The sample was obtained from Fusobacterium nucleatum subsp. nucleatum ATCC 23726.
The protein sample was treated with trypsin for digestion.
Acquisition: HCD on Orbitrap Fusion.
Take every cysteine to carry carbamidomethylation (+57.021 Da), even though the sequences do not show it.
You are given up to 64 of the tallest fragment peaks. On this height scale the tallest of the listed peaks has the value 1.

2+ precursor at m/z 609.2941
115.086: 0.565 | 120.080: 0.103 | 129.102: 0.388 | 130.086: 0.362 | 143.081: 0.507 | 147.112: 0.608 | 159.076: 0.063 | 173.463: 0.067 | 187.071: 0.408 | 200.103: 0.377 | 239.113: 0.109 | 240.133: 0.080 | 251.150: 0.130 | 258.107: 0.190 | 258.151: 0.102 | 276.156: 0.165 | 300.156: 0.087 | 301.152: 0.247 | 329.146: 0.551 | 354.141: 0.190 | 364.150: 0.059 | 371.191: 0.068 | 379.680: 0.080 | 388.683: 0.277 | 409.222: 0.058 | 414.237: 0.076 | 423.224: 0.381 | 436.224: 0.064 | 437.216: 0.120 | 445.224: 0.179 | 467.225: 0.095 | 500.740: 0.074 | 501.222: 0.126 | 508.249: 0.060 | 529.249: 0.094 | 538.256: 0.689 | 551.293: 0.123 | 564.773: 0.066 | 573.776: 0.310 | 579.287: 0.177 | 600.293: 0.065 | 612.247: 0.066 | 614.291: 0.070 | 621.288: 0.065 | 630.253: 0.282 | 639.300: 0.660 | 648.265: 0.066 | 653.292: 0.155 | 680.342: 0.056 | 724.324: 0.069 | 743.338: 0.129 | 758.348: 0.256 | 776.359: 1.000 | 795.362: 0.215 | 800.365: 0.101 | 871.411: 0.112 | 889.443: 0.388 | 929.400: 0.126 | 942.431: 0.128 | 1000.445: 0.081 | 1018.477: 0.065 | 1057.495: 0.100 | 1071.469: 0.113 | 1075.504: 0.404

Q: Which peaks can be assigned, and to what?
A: 147.112 = y1; 276.156 = y2; 423.224 = y3; 538.256 = y4; 639.300 = y5; 776.359 = y6; 388.683 = y6++; 889.443 = y7; 445.224 = y7++; 1018.477 = y8; 1075.504 = y9; 573.776 = y10++; 143.081 = b2; 200.103 = b3; 329.146 = b4; 579.287 = b6; 680.342 = b7; 795.362 = b8; 942.431 = b9; 1071.469 = b10; 129.102 = y1-H2O; 130.086 = y1-NH3; 621.288 = y5-H2O; 758.348 = y6-H2O; 379.680 = y6-H2O++; 436.224 = y7-H2O++; 500.740 = y8-H2O++; 1057.495 = y9-H2O; 529.249 = y9-H2O++; 564.773 = y10-H2O++; 115.086 = a2; 301.152 = a4; 551.293 = a6; 600.293 = prec-H2O++; 159.076 = internal GE-CO; 187.071 = internal GE; 239.113 = internal HT; 251.150 = internal IH; 258.107 = internal AGE; 300.156 = internal GEI; 354.141 = internal HTD; 364.150 = internal TDF; 371.191 = internal AGEI; 437.216 = internal GEIH; 467.225 = internal IHTD; 120.080 = F immonium

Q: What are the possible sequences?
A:
* AAGEIHTDFEK 0.99

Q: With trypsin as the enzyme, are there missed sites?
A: No, none.

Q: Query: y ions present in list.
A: y1, y2, y3, y4, y5, y6, y7, y8, y9 and y10.

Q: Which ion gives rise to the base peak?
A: At m/z 776.359 the ion is y6, which denotes the last 6 residues (HTDFEK), charge 1+.

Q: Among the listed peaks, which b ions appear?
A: b2, b3, b4, b6, b7, b8, b9 and b10.